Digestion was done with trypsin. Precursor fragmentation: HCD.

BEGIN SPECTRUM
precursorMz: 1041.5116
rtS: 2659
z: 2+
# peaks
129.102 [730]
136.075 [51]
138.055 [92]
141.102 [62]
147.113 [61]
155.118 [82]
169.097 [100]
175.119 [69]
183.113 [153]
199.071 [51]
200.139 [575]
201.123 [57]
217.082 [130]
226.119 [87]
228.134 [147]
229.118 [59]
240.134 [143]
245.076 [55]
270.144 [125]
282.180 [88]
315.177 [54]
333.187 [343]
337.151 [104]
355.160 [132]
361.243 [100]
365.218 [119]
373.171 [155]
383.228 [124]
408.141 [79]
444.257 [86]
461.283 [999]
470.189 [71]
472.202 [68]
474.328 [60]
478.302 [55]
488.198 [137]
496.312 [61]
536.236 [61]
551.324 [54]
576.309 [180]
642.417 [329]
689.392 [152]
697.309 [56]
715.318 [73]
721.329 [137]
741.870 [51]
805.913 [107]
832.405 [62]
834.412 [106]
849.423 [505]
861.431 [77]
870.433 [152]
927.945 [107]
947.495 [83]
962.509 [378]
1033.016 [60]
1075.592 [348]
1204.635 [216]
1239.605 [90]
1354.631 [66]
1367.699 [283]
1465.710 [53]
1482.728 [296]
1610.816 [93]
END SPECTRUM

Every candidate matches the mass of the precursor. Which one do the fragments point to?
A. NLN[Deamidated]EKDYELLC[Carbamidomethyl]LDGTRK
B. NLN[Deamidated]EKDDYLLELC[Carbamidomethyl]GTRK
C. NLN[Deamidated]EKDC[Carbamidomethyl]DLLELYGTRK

A. A count of matched b and y ions gives 18 for A, 12 for B and 12 for C.

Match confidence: fairly high
Competing matches: N[Deamidated]LNEKDYELLC[Carbamidomethyl]LDGTRK (very low)
Assigned peaks for the first candidate: 129.102 is y1-H2O; 136.075 is imm Y; 147.113 is y1; 200.139 is a2; 201.123 is internal LN[Deamidated]-CO; 217.082 is internal N[Deamidated]E-CO; 228.134 is b2; 229.118 is internal LN[Deamidated]; 245.076 is internal N[Deamidated]E; 315.177 is internal GTR; 355.160 is internal N[Deamidated]EK-H2O; 373.171 is internal N[Deamidated]EK; 408.141 is internal DYE; 444.257 is y4-NH3; 461.283 is y4; 472.202 is b4; 488.198 is internal N[Deamidated]EKD; 536.236 is internal EKDY; 576.309 is y5; 689.392 is y6; 715.318 is b6; 741.870 is y12++; 805.913 is y13++; 849.423 is y7; 861.431 is y14-H2O++; 870.433 is y14++; 927.945 is y15++; 962.509 is y8; 1075.592 is y9; 1204.635 is y10; 1367.699 is y11; 1465.710 is y12-NH3; 1482.728 is y12; 1610.816 is y13